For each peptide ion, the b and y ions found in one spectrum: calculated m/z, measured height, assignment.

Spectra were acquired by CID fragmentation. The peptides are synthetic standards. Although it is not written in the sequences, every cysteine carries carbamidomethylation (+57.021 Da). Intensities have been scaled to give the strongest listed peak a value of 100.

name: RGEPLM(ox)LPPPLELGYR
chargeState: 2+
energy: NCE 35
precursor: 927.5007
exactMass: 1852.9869
mz: [813.429, 508.288, 1041.573, 1346.714, 1511.829, 910.482]
y: [100, 50, 33, 33, 33, 17]
label: ["b7", "y4", "y9", "b12", "y13", "b8"]

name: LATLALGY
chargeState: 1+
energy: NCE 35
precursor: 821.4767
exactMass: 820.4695
mz: [583.381, 640.403, 470.297, 637.356, 423.224, 399.260, 536.308, 286.176, 352.187]
y: [100, 69, 59, 15, 10, 8, 8, 7, 3]
label: ["b6", "b7", "b5", "y6", "y4", "b4", "y5", "b3", "y3"]

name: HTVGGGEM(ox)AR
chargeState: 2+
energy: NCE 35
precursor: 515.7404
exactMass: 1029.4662
mz: [792.367, 239.114, 693.298, 893.415, 636.277, 338.182, 509.247, 393.191, 579.255, 395.204, 452.225, 638.289, 246.156, 447.211, 856.362]
y: [100, 47, 47, 29, 8, 6, 5, 4, 4, 3, 3, 3, 2, 2, 2]
label: ["y8", "b2", "y7", "y9", "y6", "b3", "b6", "y3", "y5", "b4", "b5", "b7", "y2", "y9++", "b9"]